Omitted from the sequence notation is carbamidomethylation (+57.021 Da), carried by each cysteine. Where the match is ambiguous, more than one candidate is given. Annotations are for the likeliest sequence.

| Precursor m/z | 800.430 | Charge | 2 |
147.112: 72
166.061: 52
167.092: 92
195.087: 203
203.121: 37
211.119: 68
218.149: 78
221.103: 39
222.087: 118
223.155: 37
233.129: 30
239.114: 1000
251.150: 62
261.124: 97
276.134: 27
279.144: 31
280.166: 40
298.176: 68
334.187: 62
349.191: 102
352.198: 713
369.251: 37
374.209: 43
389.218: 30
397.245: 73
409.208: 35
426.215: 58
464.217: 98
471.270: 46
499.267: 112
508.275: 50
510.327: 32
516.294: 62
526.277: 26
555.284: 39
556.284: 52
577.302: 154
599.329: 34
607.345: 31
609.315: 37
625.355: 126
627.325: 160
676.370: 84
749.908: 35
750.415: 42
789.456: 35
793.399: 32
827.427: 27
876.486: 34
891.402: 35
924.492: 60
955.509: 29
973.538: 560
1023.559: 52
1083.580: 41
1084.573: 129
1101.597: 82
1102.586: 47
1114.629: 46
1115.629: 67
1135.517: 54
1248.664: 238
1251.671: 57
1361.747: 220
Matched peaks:
  147.11 y1 +K
  218.15 y2 +A
  349.19 y3 +M
  464.22 y4 +D
  577.30 y5 +L
  676.37 y6 +V
  789.46 y7 +L
  876.49 y8 +S
  973.54 y9 +P
  1101.60 y10 +Q
  1248.66 y11 +F
  1361.75 y12 +L
  749.91 y13 2+ +H
  239.11 b2 +TH
  352.20 b3 +L
  499.27 b4 +F
  627.33 b5 +Q
  924.49 b8 +PSL
  1023.56 b9 +V
  1251.67 b11 +LD
  1083.58 y10-H2O
  1084.57 y10-NH3
  221.10 b2-H2O
  334.19 b3-H2O
  609.32 b5-H2O
  793.40 b7-H2O
  211.12 a2
  471.27 a4
  599.33 a5
  223.16 int. HL-CO
  251.15 int. HL
  276.13 int. FQ
  280.17 int. PSL-H2O
  298.18 int. PSL
  389.22 int. LFQ
  397.25 int. PSLV
  510.33 int. PSLVL
  526.28 int. HLFQ
  625.36 int. PSLVLD
  750.42 y13 2+ iso1
Leading candidate: THLFQPSLVLDMAK
Reliability: 0.99
Formula: C73H118N18O20S; Monoisotopic mass: 1598.8490 Da; Bonds covered: 13 of 13; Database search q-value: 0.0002; From protein: Retinol-binding protein 3 (RBP3, P10745); Protein positions: 20-33; Termini: one end was not made by the enzyme; Order not shown by the fragments: none

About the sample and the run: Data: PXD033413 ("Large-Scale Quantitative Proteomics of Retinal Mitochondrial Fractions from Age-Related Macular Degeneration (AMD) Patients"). Material from Homo sapiens was analysed. The sample: material: retinal pigment epithelium, organelle-enriched fraction; clinical group: early AMD (Minnesota Grading System stage 2). The proteins underwent trypsin digestion. Mass spectrometer: Orbitrap Fusion Lumos.